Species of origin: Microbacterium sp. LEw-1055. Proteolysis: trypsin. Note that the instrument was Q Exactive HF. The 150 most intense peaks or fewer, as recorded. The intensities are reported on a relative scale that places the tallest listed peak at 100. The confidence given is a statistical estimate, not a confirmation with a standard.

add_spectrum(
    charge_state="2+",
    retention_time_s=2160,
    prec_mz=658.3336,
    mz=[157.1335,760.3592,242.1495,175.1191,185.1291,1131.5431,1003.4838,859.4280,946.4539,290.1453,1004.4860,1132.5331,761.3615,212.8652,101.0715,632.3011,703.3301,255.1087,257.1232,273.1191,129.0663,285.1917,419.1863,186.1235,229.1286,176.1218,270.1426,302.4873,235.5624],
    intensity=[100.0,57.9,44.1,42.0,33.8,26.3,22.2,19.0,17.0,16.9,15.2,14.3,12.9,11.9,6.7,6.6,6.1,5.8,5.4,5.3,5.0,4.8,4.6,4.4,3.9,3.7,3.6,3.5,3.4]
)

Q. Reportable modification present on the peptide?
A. No, none to report.

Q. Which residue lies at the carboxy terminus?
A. R, arginine.

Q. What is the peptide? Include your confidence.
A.
1) AIGAGSVGANVEDR, 99%

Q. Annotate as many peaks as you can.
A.
y(1): 175.12
y(2): 290.15
y(3): 419.19
y(5): 632.30
y(6): 703.33
y(7): 760.36
y(8): 859.43
y(9): 946.45
y(10): 1003.48
y(12): 1131.54
b(2): 185.13
b(3): 242.15
y(2)-NH3: 273.12
a(2): 157.13
int(GA-CO): 101.07
int(GA): 129.07
y(1) isotope: 176.12
y(7) isotope: 761.36
y(10) isotope: 1004.49

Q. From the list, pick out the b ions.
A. b2 and b3.

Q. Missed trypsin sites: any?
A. No site was missed.

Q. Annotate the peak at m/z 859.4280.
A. m/z 859.4280 = y(8); the last 8 residues (VGANVEDR), charge 1+.

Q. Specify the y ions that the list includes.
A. y1, y2, y3, y5, y6, y7, y8, y9, y10 and y12.